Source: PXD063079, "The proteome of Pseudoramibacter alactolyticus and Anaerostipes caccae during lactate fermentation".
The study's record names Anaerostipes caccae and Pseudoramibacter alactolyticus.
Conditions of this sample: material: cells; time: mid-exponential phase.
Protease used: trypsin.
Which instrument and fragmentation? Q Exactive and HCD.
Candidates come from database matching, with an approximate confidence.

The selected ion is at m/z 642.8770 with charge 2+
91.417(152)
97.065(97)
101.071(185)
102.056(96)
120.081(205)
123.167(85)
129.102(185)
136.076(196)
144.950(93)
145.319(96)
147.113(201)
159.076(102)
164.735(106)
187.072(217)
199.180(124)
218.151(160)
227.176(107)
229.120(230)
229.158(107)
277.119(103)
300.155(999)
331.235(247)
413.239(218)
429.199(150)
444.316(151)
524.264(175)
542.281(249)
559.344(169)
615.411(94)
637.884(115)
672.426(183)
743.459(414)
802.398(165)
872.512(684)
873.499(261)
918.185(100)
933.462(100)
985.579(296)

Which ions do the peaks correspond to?
147.113: y1 | 218.151: y2 | 331.235: y3 | 444.316: y4 | 559.344: y5 | 672.426: y6 | 743.459: y7 | 872.512: y8 | 985.579: y9 | 187.072: b2 | 300.155: b3 | 413.239: b4 | 542.281: b5 | 129.102: y1-H2O | 524.264: b5-H2O | 159.076: a2 | 199.180: int(LL-CO) | 227.176: int(LL) | 229.120: int(DL) | 429.199: int(EALD) | 102.056: immonium E

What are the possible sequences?
ADLLEALDLIAK
ID confidence: almost certain, 99%

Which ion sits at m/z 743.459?
m/z 743.459 is identified as y7, representing the last 7 residues (ALDLIAK), charge 1+.

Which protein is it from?
GroES-like protein (ANACAC_00863, B0MBD6, Anaerostipes caccae), residues 319 to 330.

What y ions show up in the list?
y1, y2, y3, y4, y5, y6, y7, y8 and y9.